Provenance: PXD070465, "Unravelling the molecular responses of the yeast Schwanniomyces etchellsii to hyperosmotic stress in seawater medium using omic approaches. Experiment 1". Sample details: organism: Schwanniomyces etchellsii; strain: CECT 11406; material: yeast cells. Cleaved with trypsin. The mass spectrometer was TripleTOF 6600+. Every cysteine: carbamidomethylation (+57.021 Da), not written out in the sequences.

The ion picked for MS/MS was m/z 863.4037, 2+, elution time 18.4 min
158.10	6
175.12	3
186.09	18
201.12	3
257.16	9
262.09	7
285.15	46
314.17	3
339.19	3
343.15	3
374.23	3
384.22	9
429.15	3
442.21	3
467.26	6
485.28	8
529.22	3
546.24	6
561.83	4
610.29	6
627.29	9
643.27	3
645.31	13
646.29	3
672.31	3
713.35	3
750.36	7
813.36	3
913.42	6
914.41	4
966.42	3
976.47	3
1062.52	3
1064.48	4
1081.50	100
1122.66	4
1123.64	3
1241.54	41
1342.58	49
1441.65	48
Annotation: 175.12 [y1]; 750.36 [y6]; 913.42 [y7]; 1081.50 [y9]; 1241.54 [y10]; 1342.58 [y11]; 1441.65 [y12]; 186.09 [b2]; 285.15 [b3]; 384.22 [b4]; 485.28 [b5]; 645.31 [b6]; 976.47 [b9]; 1064.48 [y9-NH3]; 467.26 [b5-H2O]; 627.29 [b6-H2O]; 257.16 [a3]; 262.09 [TC internal]
Interpretation: NAVVTCPAYFNDAQR, probability 99%
PTMs: only the fixed ones
Intensity explained: 83%
Cleavages seen: 8 of 14
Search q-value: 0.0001
Order not shown by the fragments: N1-A2, P7-A8, F10-Q14